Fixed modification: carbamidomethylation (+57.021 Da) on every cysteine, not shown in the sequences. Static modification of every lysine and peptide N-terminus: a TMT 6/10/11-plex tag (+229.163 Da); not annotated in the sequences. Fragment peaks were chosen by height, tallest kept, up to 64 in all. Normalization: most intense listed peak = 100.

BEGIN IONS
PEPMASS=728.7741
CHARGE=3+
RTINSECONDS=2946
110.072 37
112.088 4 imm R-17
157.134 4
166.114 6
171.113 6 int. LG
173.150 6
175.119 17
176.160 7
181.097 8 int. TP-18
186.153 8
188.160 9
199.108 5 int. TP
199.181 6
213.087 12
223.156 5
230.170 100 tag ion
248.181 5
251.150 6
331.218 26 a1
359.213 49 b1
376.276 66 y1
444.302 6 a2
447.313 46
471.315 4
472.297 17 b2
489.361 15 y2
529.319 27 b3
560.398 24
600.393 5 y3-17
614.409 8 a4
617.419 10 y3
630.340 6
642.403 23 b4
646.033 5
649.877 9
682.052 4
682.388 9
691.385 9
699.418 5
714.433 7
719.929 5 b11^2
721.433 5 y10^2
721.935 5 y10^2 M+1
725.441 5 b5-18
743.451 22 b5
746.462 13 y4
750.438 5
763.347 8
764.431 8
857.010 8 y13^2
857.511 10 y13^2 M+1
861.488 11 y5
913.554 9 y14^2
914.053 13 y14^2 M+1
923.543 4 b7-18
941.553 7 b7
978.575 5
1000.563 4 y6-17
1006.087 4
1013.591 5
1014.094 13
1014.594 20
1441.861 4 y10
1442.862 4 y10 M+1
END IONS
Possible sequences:
  ELGITPTIIRDEQLK | 99%
Chemical formula: C92[13C]8H172N22[15N]2O29; Theoretical neutral mass: 2183.2931 Da; Precursor mass error: +3.4 ppm; Matched intensity: 61%; Backbone bonds with an ion: 11 of 14; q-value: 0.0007; Source protein: Probable aminopeptidase NPEPL1 (Npepl1, Q6NSR8); Location: 207-221; Organism: Mus musculus; Measured neutral mass: 2183.300 Da; Stretches of unproven order: P6-T7, I8-R10

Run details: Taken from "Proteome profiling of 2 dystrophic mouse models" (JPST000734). Species: Mus musculus. Conditions of this sample: strain: C57BL/6 background; material: tibialis anterior muscle; health: mixed: healthy and Duchenne muscular dystrophy models; time: 16 weeks of age; multiplexed genotypes: wild type, mdx, mdx52 (3 mice each); fraction: IEF fraction 55. Digestion was done with trypsin. Instrument: Q Exactive, HCD.